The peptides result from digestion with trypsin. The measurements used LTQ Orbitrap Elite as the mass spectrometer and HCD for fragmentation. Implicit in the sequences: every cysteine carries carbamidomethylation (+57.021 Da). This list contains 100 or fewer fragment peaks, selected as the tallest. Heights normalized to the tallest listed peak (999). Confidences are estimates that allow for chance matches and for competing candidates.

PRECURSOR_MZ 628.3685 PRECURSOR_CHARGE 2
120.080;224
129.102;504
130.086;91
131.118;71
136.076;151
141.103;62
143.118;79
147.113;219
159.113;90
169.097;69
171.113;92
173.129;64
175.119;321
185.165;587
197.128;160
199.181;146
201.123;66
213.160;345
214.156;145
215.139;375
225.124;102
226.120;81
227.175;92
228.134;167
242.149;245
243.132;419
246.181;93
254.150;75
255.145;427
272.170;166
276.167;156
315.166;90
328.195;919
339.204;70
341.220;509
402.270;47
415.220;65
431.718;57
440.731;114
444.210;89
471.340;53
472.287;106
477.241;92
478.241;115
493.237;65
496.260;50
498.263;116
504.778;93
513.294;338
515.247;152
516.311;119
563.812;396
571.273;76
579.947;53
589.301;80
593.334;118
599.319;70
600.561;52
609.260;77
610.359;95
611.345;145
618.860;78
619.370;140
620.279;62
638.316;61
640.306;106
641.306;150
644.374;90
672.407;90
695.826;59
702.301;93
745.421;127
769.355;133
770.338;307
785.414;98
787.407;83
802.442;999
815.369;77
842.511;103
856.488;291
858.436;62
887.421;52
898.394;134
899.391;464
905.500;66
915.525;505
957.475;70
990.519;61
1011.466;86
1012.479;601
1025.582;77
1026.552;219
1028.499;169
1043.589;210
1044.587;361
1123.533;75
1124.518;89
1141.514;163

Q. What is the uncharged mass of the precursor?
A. 1254.722 Da, obtained as 2 × (m/z − 1.00728).

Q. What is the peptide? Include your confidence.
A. IVQIGTQNGVVK
How sure: 0.90
Alternative assignments: none found

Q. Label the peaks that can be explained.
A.
129.102 y1-H2O
130.086 y1-NH3
147.113 y1
185.165 a2
213.160 b2
246.181 y2
341.220 b3
402.270 y4
513.294 y10-H2O++
516.311 y5
619.370 precursor-H2O++
644.374 y6
745.421 y7
785.414 y8-NH3
802.442 y8
915.525 y9
1025.582 y10-H2O
1026.552 y10-NH3
1043.589 y10

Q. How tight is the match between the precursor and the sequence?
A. Against the calculated m/z of 628.3721, the error is -5.7 ppm.

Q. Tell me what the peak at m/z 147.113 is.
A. At m/z 147.113 the ion is y1, which denotes the last residue (K), charge 1+.

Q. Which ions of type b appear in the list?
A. b2 and b3.

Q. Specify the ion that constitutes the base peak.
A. At m/z 802.442: y8, corresponding to the last 8 residues (GTQNGVVK), charge 1+.